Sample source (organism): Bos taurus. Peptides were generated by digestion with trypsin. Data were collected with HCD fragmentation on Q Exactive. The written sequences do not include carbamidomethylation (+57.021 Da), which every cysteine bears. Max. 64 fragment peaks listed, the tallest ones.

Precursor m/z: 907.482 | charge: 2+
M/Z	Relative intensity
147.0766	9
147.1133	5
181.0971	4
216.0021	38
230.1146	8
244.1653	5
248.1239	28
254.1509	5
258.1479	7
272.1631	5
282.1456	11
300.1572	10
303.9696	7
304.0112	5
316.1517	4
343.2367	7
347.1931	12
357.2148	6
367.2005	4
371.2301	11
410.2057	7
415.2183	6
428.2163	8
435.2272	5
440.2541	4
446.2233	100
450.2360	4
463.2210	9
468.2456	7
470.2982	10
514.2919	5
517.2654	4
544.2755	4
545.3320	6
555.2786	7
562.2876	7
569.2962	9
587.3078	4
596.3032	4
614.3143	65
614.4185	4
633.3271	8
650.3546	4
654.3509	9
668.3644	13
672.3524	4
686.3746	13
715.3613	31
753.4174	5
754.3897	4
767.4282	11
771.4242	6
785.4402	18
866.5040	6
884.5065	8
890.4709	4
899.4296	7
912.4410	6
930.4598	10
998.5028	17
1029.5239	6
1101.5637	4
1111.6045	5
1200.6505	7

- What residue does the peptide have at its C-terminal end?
  Glutamine [Q].

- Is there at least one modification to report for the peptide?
  No, there is none to report.

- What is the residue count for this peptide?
  It has 18 residues.

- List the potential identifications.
  LSAVVSEVVSQTPAPTTQ
Reliability: 99%

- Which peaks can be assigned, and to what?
  147.0766	y1+
248.1239	y2+
446.2233	y4+
517.2654	y5+
614.3143	y6+
715.3613	y7+
930.4598	y9+
1029.5239	y10+
272.1631	b3+
371.2301	b4+
470.2982	b5+
686.3746	b7+
785.4402	b8+
884.5065	b9+
1200.6505	b12+
230.1146	y2-H2O+
428.2163	y4-H2O+
596.3032	y6-H2O+
912.4410	y9-H2O+
254.1509	b3-H2O+
668.3644	b7-H2O+
767.4282	b8-H2O+
866.5040	b9-H2O+
244.1653	a3+
343.2367	a4+
282.1456	int. PTT-H2O
300.1572	int. PTT
316.1517	int. VSE
357.2148	int. SAVV
367.2005	int. TPAP
415.2183	int. VVSE
468.2456	int. PAPTT

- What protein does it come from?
  Calpastatin (CAST, P20811), residues 523 to 540; it is shared, with other genes numbering 1.

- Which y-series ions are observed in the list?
  y1, y2, y4, y5, y6, y7, y9 and y10.

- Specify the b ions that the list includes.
  b3, b4, b5, b7, b8, b9 and b12.

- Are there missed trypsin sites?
  No site was missed.